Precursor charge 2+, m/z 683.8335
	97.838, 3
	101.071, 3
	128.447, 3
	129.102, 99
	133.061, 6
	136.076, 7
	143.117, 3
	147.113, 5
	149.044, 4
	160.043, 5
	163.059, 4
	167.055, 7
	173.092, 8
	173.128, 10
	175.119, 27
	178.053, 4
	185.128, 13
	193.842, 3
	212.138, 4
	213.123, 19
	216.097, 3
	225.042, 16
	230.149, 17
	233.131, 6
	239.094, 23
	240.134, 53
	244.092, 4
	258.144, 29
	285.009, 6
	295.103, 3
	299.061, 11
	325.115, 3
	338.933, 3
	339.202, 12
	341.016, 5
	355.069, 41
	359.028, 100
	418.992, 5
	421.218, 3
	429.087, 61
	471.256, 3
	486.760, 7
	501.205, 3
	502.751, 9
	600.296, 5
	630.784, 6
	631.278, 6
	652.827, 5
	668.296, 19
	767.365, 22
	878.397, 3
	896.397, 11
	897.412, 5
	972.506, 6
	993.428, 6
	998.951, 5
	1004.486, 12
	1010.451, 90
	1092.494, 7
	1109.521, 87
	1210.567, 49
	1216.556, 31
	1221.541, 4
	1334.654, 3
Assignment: [+57.0215]-VTVNEVNYTDR
Certainty: 85%
Alternatives: anything else, 15%
Formula: C57H91N17O22
Theoretical neutral mass: 1365.6525 Da
Intensity explained: 52%
Bonds covered: 7 of 10
Observed mass: 1365.652 Da
Peak labels: a1 at 129.102; y8 at 1010.451; y9 at 1109.521; b2-18 at 240.134; y10 at 1210.567; b2 at 258.144; y1 at 175.119; y6 at 767.365; y5 at 668.296; a2 at 230.149; b3-18 at 339.202; y9-17 at 1092.494; imm. Y at 136.076; y8-17 at 993.428; b5 at 600.296; int(NE) at 244.092; b4 at 471.256; y7-18 at 878.397; int(NE-28) at 216.097

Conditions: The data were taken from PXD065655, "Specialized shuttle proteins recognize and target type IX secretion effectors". Species sampled: Flavobacterium johnsoniae. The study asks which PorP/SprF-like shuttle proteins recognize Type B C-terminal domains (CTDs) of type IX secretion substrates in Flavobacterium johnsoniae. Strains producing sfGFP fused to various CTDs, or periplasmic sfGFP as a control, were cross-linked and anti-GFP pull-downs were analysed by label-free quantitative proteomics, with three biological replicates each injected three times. Sample details: strain: CJ1827 (streptomycin-resistant derivative of ATCC 17061); material: cell lysate; medium: Casitone Yeast Extract (CYE); extract: anti-GFP co-immunoprecipitation after DSSO cross-linking. Proteins were digested with trypsin. MS/MS acquired on Q Exactive Plus. Multiply charged fragments may be listed at their singly charged m/z, since the data were charge-deconvoluted.